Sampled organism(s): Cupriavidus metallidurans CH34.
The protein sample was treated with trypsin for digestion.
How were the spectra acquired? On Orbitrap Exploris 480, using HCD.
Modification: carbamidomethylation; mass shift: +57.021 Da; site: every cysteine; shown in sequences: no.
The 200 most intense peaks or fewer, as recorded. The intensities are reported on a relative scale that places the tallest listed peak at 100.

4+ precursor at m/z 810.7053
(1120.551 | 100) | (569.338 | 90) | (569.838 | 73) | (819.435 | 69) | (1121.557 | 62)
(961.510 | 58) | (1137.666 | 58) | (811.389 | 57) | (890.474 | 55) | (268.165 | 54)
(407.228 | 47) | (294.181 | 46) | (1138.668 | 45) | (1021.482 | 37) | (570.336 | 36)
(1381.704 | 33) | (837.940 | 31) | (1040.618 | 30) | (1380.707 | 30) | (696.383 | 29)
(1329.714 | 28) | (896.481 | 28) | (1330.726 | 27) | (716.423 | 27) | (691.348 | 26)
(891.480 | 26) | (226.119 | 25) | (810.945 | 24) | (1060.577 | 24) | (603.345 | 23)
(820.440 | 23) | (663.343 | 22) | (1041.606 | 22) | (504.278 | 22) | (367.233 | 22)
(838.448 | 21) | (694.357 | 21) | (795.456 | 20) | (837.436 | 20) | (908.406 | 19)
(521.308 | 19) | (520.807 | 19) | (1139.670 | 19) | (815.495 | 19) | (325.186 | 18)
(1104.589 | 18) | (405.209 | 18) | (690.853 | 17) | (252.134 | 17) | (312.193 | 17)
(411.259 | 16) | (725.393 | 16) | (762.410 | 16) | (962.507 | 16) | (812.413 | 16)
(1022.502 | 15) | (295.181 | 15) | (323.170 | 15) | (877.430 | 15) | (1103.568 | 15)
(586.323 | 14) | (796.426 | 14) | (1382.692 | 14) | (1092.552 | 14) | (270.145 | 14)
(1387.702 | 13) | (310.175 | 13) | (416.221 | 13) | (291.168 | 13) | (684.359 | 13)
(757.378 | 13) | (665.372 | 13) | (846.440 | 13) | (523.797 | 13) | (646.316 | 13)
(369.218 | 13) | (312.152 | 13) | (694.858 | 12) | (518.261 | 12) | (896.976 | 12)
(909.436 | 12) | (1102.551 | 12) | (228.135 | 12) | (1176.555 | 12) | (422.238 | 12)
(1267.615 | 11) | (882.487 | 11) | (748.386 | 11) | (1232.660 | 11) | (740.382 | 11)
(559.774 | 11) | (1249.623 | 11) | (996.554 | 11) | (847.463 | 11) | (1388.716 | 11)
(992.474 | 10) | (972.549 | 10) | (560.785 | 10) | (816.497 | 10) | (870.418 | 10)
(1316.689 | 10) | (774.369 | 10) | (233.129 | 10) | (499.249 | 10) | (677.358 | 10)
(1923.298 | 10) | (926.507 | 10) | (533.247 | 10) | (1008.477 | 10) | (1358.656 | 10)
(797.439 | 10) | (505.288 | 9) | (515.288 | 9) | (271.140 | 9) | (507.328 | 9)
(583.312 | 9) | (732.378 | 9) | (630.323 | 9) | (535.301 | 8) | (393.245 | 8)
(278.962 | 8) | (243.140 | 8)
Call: KLDYDIEKDFIPITVIAQPPQVIVVNSGK (99%)
Matched intensity: 44% | Measured neutral mass: 3238.792 Da
Fragment assignments: 1120.551 [b9], 569.338 [y11 2+], 569.838 [y11 2+ iso1], 1121.557 [b9 iso1], 1137.666 [y11], 294.181 [internal-PIT-H2O], 1138.668 [y11 iso1], 570.336 [y11 2+ iso2], 1381.704 [b11 iso1], 837.940 [b14-NH3 2+], 1040.618 [y10], 1380.707 [b11], 716.423 [y7], 691.348 [b11 2+ iso1], 603.345 [y6], 504.278 [y5], 838.448 [b14-NH3 2+ iso1], 837.436 [b14-H2O 2+], 521.308 [y10 2+ iso1], 520.807 [y10 2+], 1139.670 [y11 iso2], 815.495 [y8], 325.186 [internal-PQV], 405.209 [y4], 690.853 [b11 2+], 312.193 [internal-PIT], 411.259 [internal-PITV], 295.181 [internal-PIT-H2O iso1], 323.170 [internal-QPP], 877.430 [b7], 586.323 [y6-NH3], 1092.552 [a9], 291.168 [y3], 846.440 [b14 2+], 1102.551 [b9-H2O], 422.238 [internal-PPQV], 1267.615 [b10], 748.386 [b6], 1249.623 [b10-H2O], 560.785 [b9 2+], 816.497 [y8 iso1]
Probably mixed in: LSYDADKDLVPVAVLTDVPTAVAAGVQQPYK, 4+, precursor 811.68. Ions: 310.175 [y2], 407.228 [y3], 663.343 [y5], 762.410 [y6], 819.435 [y7], 890.474 [y8], 961.510 [y9], 1021.482 [b9], 1060.577 [y10], 1232.660 [y12], 1329.714 [y13], 1387.702 [b13]